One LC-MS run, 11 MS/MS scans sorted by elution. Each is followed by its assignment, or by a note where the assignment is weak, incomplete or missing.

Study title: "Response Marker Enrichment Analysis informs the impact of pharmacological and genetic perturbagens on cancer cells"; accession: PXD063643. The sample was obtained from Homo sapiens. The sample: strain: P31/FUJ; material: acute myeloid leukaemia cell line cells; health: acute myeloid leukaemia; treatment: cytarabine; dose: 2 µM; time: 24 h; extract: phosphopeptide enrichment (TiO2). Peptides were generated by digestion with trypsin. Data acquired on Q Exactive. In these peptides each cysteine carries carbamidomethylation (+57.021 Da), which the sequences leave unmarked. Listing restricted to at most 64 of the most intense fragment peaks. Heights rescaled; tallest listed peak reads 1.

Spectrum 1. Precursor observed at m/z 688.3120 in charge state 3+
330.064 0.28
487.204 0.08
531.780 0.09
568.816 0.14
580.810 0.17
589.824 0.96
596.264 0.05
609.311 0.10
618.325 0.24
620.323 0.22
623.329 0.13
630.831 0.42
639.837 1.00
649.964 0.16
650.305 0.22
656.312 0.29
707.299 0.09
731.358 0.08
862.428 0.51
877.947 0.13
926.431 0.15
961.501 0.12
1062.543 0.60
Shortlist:
#1 IGSGRS(+79.97)S(+79.97)PVTVNQTDKEK - low
#2 IGS(+79.97)GRSS(+79.97)PVTVNQTDKEK - low
#3 IGS(+79.97)GRS(+79.97)SPVTVNQTDKEK - very low
Annotated peaks for the leading candidate: y9²⁺ at 531.780; y5 at 620.323; b7-H3PO4 at 707.299; y6-NH3 at 731.358; y7 at 862.428; y17-H3PO4²⁺ at 926.431; y8 at 961.501; y9 at 1062.543

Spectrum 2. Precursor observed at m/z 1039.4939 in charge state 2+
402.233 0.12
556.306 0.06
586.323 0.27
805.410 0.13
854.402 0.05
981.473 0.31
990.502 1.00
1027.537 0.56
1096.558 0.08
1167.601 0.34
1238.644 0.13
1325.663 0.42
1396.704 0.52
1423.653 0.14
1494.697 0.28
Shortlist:
#1 AALDGGVASAAS(+79.97)PESKPSPGTK - fairly high
Annotated peaks: y4 at 402.233; y6 at 586.323; y18-H3PO4²⁺ at 805.410; y18²⁺ at 854.402; precursor-H3PO4²⁺ at 990.502; y10 at 1027.537; y11-H3PO4 at 1096.558; y12-H3PO4 at 1167.601; y13-H3PO4 at 1238.644; y14-H3PO4 at 1325.663; y15-H3PO4 at 1396.704; y14 at 1423.653; y15 at 1494.697

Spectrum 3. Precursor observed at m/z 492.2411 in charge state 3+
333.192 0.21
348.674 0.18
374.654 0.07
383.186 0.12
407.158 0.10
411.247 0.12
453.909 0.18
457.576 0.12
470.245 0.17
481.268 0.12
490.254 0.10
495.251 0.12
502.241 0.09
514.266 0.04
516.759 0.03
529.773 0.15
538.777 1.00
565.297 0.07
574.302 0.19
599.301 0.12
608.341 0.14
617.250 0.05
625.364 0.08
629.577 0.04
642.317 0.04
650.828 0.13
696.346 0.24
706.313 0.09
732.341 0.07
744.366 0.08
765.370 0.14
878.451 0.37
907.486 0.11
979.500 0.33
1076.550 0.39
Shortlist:
#1 KTAPTLS(+79.97)PEHWK - high
Annotated peaks: y2 at 333.192; y5²⁺ at 348.674; y6-H3PO4²⁺ at 383.186; y3 at 470.245; b5-H2O at 481.268; y8-H3PO4²⁺ at 490.254; y9-H3PO4²⁺ at 538.777; y10-H3PO4²⁺ at 574.302; y4 at 599.301; y5 at 696.346; y6-H3PO4 at 765.370; y7-H3PO4 at 878.451; b9-H3PO4 at 907.486; y8-H3PO4 at 979.500; y9-H3PO4 at 1076.550

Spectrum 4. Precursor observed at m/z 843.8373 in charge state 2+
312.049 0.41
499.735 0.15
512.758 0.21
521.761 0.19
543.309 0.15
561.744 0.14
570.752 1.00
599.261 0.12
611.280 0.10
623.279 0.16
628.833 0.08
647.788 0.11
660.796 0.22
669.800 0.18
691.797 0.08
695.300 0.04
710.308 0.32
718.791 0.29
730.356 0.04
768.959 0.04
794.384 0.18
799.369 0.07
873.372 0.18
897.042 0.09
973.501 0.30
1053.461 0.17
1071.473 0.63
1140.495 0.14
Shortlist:
#1 YSPTS(+79.97)PTYSPTT(+79.97)PK - low
#2 YSPTS(+79.97)PTYS(+79.97)PTTPK - very low
#3 YSPTS(+79.97)PTYSPT(+79.97)TPK - very low
Annotated peaks for the leading candidate: y10-H3PO4²⁺ at 570.752; y5 at 623.279; y12-H3PO4²⁺ at 669.800; y6 at 710.308; y12²⁺ at 718.791; y7 at 873.372; y9-H3PO4 at 973.501; y9-H2O at 1053.461; y9 at 1071.473; y10-H3PO4 at 1140.495

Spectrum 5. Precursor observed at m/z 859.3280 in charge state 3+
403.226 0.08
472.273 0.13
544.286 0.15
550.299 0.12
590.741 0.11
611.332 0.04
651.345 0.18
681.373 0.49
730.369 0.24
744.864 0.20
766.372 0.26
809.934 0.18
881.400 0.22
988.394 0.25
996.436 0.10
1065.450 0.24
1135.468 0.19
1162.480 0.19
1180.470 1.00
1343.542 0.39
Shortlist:
#1 AKNWEDEDFYDS(+79.97)DDDTFLDR - high
Annotated peaks: y3 at 403.226; y4 at 550.299; y10-H3PO4²⁺ at 590.741; y5 at 651.345; y6 at 766.372; y7 at 881.400; b8 at 988.394; y8 at 996.436; y9-H3PO4 at 1065.450; b9 at 1135.468; y10-H3PO4 at 1180.470; y11-H3PO4 at 1343.542

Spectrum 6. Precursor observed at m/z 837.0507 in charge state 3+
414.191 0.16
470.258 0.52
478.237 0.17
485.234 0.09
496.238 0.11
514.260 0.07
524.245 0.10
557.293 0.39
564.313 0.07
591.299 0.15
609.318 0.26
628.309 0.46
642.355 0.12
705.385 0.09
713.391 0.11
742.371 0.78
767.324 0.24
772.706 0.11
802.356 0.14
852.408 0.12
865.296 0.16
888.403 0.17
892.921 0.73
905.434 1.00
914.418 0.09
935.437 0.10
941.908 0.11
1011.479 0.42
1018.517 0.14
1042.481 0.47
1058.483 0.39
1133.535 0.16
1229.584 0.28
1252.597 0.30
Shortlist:
#1 LSEPSLPIEDS(+79.97)QDLYNASPEPK - fairly high
Annotated peaks: y4 at 470.258; b5-H2O at 496.238; y5 at 557.293; b6-H2O at 609.318; y7 at 742.371; y8-NH3 at 888.403; y16-H3PO4²⁺ at 892.921; y8 at 905.434; y16²⁺ at 941.908; y9 at 1018.517; y10 at 1133.535

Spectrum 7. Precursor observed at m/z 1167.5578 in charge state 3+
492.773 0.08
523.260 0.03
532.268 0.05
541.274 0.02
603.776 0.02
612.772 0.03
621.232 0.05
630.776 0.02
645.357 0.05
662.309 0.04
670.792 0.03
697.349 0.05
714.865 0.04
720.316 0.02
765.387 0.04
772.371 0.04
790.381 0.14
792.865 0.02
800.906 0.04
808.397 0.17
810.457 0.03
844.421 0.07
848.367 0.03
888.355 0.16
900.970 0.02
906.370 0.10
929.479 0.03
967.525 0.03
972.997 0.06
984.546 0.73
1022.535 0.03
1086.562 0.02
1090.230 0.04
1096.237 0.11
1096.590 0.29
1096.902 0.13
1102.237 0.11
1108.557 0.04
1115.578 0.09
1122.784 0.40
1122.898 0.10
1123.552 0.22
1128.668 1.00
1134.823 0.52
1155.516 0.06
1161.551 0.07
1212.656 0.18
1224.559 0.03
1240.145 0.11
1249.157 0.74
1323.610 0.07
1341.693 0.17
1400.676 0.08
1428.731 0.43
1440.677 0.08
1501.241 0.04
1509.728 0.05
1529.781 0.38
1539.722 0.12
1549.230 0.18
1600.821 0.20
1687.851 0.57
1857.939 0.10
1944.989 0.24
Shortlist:
#1 EVS(+79.97)SRPST(+79.97)PGLSVVSGISATSEDIPNKIEDLR - low
#2 EVSS(+79.97)RPST(+79.97)PGLSVVSGISATSEDIPNKIEDLR - very low
#3 EVS(+79.97)SRPS(+79.97)TPGLSVVSGISATSEDIPNKIEDLR - very low
#4 EVSSRPS(+79.97)T(+79.97)PGLSVVSGISATSEDIPNKIEDLR - very low
Annotated peaks for the leading candidate: y8²⁺ at 492.773; y4 at 532.268; b5-H3PO4 at 541.274; b5-H2O at 621.232; b12-H3PO4²⁺ at 630.776; y5 at 645.357; int(PNKIED) at 697.349; y12²⁺ at 714.865; y13²⁺ at 765.387; y14²⁺ at 800.906; y15²⁺ at 844.421; y16²⁺ at 900.970; b8-H3PO4 at 906.370; y17²⁺ at 929.479; y8-NH3 at 967.525; y18²⁺ at 972.997; y8 at 984.546; y19²⁺ at 1022.535; y21²⁺ at 1115.578; precursor-H2O³⁺ at 1161.551; y10 at 1212.656; y24-H2O²⁺ at 1240.145; y24²⁺ at 1249.157; y11 at 1341.693; y12 at 1428.731; y28-NH3²⁺ at 1501.241; y13 at 1529.781; y14 at 1600.821; y15 at 1687.851; y17 at 1857.939; y18 at 1944.989

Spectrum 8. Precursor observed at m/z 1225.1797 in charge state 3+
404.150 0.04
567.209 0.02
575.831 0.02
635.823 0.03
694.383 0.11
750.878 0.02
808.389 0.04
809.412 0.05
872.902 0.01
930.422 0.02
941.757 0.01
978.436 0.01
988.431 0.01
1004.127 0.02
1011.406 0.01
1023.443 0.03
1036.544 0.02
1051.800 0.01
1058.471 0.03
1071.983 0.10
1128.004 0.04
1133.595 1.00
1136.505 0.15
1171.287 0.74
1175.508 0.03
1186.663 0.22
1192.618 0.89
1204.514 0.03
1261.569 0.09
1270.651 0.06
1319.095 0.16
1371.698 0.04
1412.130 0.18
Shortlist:
#1 (+42.01)-M(+15.99)VDYSVWDHIEVS(+79.97)DDEDETHPNIDTASLFR - high
Annotated peaks: b3 at 404.150; b4 at 567.209; y11²⁺ at 635.823; y6 at 694.383; y13²⁺ at 750.878; y14²⁺ at 808.389; y7 at 809.412; y15²⁺ at 872.902; y16²⁺ at 930.422; y9 at 1036.544; y19-H3PO4²⁺ at 1071.983; y10 at 1133.595; y20-H3PO4²⁺ at 1136.505; y22-H3PO4²⁺ at 1261.569; y11 at 1270.651; y23-H3PO4²⁺ at 1319.095; y12 at 1371.698; y24-H3PO4²⁺ at 1412.130

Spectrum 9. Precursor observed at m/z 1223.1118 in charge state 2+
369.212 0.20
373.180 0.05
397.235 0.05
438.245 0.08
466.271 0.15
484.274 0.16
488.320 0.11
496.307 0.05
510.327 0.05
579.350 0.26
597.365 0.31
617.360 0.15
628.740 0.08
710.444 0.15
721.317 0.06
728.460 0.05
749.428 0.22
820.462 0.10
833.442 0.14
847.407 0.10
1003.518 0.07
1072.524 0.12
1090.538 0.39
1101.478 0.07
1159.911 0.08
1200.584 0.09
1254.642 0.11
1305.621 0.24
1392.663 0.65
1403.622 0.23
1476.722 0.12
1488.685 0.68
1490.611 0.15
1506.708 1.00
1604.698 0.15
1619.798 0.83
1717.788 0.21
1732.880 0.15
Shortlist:
#1 SILTSLLLNSSQSS(+79.97)TSEETVLR - low
#2 SILTSLLLNSSQSST(+79.97)SEETVLR - very low
#3 SILTSLLLNSSQS(+79.97)STSEETVLR - very low
Annotated peaks for the leading candidate: b5-H2O at 484.274; y4 at 488.320; b6-H2O at 597.365; y5 at 617.360; b7-H2O at 710.444; b7 at 728.460; y7 at 833.442; y9-H3PO4 at 1003.518; y10-H3PO4 at 1090.538; y9 at 1101.478; y12-H3PO4 at 1305.621; y13-H3PO4 at 1392.663; y12 at 1403.622; y13 at 1490.611; y14-H3PO4 at 1506.708; y14 at 1604.698; y15-H3PO4 at 1619.798; y15 at 1717.788; y16-H3PO4 at 1732.880

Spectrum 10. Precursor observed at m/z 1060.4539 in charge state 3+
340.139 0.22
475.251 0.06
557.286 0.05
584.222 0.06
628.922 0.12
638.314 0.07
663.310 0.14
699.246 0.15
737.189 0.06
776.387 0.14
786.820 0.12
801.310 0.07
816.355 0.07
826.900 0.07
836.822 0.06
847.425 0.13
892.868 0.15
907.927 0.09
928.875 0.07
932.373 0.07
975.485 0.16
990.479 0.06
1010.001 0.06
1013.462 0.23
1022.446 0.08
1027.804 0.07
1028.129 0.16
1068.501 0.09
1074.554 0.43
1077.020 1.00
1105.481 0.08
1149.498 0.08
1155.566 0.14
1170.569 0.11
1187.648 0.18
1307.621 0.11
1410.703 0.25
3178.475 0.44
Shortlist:
#1 S(+79.97)DLEDDET(+79.97)PQLSAHALAALQEFYAEQK - very low
#2 SDLEDDET(+79.97)PQLS(+79.97)AHALAALQEFYAEQK - very low
#3 S(+79.97)DLEDDETPQLS(+79.97)AHALAALQEFYAEQK - very low
Annotated peaks for the leading candidate: y4 at 475.251; y5 at 638.314; b6-H2O at 737.189; b16-H3PO4²⁺ at 892.868; precursor-H3PO4³⁺ at 1027.804; y9 at 1155.566; y12 at 1410.703

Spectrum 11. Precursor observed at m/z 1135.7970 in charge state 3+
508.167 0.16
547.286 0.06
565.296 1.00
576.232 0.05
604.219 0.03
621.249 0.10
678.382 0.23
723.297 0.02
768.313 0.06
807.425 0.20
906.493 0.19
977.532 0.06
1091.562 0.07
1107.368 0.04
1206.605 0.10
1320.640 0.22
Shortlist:
#1 DYNDLFDGDDMS(+79.97)NAGDFLNDNAVEIPSFSK - fairly high
Annotated peaks: b4 at 508.167; y5-H2O at 547.286; y5 at 565.296; b5-NH3 at 604.219; b5 at 621.249; y6 at 678.382; b6 at 768.313; y7 at 807.425; y8 at 906.493; y9 at 977.532; y10 at 1091.562; y11 at 1206.605; y12 at 1320.640